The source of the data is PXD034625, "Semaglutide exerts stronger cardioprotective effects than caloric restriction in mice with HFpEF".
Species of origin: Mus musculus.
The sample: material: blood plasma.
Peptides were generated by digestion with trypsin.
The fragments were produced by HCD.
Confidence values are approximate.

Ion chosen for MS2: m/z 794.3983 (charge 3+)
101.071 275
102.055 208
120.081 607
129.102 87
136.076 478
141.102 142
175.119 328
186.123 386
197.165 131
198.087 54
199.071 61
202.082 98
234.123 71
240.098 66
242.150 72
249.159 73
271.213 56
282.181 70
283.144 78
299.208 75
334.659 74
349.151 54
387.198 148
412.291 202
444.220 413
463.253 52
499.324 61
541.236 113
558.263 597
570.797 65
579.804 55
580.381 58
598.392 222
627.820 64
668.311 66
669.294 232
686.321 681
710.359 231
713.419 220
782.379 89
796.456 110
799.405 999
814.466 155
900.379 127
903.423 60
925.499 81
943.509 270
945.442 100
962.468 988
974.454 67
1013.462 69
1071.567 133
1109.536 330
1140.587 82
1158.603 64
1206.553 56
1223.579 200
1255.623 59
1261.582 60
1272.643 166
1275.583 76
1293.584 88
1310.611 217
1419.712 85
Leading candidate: [Carbamidomethyl]-KLISVDTEQSNFYLQNGPDR 0.55 / K[Carbamidomethyl]LISVDTEQSNFYLQNGPDR 0.35
Protein match: Ceruloplasmin (Cp, Q61147) | Organism: Mus musculus | Precursor neutral mass: 2380.173 Da
Annotated peaks for the leading candidate:
101.071	immonium Q
102.055	immonium E
120.081	immonium F
136.076	immonium Y
141.102	b(2)-H2O^2
175.119	y(1)
186.123	b(1)
202.082	SN internal
242.150	LQ internal
271.213	a(2)
282.181	b(2)-NH3
299.208	b(2)
334.659	y(6)-H2O^2
349.151	SNF internal
387.198	y(3)
412.291	b(3)
444.220	y(4)
463.253	b(8)-H2O^2
499.324	b(4)
541.236	y(5)-NH3
558.263	y(5)
570.797	b(10)-H2O^2
579.804	b(10)^2
580.381	b(5)-H2O
598.392	b(5)
627.820	b(11)-H2O^2
668.311	y(6)-H2O
669.294	y(6)-NH3
686.321	y(6)
710.359	b(12)^2
713.419	b(6)
782.379	y(7)-NH3
796.456	b(7)-H2O
799.405	y(7)
814.466	b(7)
925.499	b(8)-H2O
943.509	b(8)
945.442	y(8)-NH3
962.468	y(8)
1071.567	b(9)
1109.536	y(9)
1140.587	b(10)-H2O
1158.603	b(10)
1206.553	y(10)-NH3
1223.579	y(10)
1255.623	b(11)-NH3
1272.643	b(11)
1293.584	y(11)-NH3
1310.611	y(11)
1419.712	b(12)